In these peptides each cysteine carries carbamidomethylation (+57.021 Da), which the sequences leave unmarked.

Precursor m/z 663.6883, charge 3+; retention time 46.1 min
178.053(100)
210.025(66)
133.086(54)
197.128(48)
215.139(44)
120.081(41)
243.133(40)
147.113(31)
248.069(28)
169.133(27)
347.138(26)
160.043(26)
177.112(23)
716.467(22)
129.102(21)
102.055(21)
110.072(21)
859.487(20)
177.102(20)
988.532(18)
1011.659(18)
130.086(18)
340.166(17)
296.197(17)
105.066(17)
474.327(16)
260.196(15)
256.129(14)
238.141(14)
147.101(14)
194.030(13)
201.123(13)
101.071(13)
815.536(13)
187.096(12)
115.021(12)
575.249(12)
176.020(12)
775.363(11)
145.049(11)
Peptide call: SCVIDLSLLEEQQTLLK
Match probability: 0.99
Close rivals: none
Calculated mass: 1988.0500 Da
Precursor mass error: -3.5 ppm
Share of listed intensity explained: 26%
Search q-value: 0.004
From protein: VWFA domain-containing protein (BOX15_Mlig022224g1, A0A267GJ37)
Location: 974-990
Taxon: Macrostomum lignano
Measured neutral mass: 1988.043 Da
Order taken from the database: S1-C2, I4-D5, L6-S7, E11-Q13, T14-L15
Marked peaks:
| m/z | ion |
|---|---|
| 101.071 | Imm-Q |
| 102.055 | Imm-E |
| 129.102 | y1-H2O |
| 130.086 | y1-NH3 |
| 147.113 | y1 |
| 248.069 | b2 |
| 260.196 | y2 |
| 347.138 | b3 |
| 474.327 | y4 |
| 575.249 | b5 |
| 775.363 | b7 |
| 859.487 | y7 |
| 988.532 | y8 |

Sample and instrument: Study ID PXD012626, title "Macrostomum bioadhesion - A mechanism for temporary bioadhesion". This sample is of Macrostomum lignano origin. Recorded for this sample: strain: DV1; material: adhesive footprints. Protease: trypsin. Data were collected with HCD fragmentation on Q Exactive.